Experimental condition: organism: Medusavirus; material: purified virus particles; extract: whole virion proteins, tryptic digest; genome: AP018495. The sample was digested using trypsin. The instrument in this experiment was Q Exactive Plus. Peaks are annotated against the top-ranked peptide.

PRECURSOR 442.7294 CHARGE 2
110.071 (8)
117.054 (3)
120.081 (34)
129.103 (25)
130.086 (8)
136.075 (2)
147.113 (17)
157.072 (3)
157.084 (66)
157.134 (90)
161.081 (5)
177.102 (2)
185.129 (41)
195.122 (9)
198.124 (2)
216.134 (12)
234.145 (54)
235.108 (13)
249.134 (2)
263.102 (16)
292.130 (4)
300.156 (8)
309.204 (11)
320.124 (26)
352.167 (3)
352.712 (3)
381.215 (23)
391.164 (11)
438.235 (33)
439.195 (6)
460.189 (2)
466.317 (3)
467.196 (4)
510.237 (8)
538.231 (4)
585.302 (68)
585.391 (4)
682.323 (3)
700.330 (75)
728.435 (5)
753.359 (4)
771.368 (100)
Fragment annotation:
| m/z | ion |
|---|---|
| 147.113 | y1 |
| 234.145 | y2 |
| 381.215 | y3 |
| 438.235 | y4 |
| 585.302 | y5 |
| 700.330 | y6 |
| 771.368 | y7 |
| 185.129 | b2 |
| 300.156 | b3 |
| 129.103 | y1-H2O |
| 130.086 | y1-NH3 |
| 216.134 | y2-H2O |
| 682.323 | y6-H2O |
| 753.359 | y7-H2O |
| 157.134 | a2 |
| 235.108 | int FS |
| 263.102 | int DF |
| 292.130 | int GFS |
| 320.124 | int DFG |
| 352.167 | int FGF |
| 391.164 | int ADFG |
| 439.195 | int FGFS |
| 467.196 | int DFGF |
| 120.081 | Imm-F |
Best candidate: IADFGFSK
Estimated probability: 99%
Chemical formula: C42H61N9O12 | Theoretical neutral mass: 883.4440 Da | Explained intensity: 83% | Bonds covered: 7 of 7 | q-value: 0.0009 | Observed mass: 883.444 Da